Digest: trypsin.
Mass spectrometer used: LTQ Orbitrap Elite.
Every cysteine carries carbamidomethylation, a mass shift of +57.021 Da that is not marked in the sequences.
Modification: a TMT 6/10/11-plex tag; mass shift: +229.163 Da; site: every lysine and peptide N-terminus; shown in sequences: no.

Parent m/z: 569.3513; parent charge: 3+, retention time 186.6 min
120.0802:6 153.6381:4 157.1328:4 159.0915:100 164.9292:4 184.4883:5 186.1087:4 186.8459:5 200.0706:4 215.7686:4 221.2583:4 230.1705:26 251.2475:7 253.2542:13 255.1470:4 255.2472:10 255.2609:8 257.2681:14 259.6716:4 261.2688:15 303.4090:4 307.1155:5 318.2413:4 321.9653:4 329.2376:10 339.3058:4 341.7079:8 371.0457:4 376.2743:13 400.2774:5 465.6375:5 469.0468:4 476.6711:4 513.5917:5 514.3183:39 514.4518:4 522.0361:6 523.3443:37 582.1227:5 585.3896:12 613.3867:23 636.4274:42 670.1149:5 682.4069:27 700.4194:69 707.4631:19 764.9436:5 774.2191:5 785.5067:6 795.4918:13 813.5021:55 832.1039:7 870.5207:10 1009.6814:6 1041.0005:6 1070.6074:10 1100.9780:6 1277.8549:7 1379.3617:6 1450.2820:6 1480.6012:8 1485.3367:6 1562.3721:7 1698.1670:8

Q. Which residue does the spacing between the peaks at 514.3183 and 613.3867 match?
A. The observed gap, 99.0684, agrees with the residue mass of valine (V), 99.0684.

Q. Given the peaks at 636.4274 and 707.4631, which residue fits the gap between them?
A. Subtraction gives 71.0357, which matches the residue mass of alanine (A) (71.0371).

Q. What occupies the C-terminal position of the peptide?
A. K = lysine.

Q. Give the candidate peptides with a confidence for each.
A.
1. VANVSLWALFK (99%)

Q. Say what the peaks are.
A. 120.0802: imm(F), 159.0915: imm(W), 230.1705: cleaved tag, 329.2376: b1, 376.2743: y1, 400.2774: b2, 514.3183: b3, 523.3443: y2, 585.3896: a4, 613.3867: b4, 636.4274: y3, 682.4069: b5-H2O, 700.4194: b5, 707.4631: y4, 785.5067: a6, 795.4918: b6-H2O, 813.5021: b6, 1070.6074: b8

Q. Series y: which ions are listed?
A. y1, y2, y3 and y4.

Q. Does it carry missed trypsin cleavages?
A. Count: 0.

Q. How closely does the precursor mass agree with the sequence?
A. The expected m/z is 569.3517, making the error -0.7 ppm.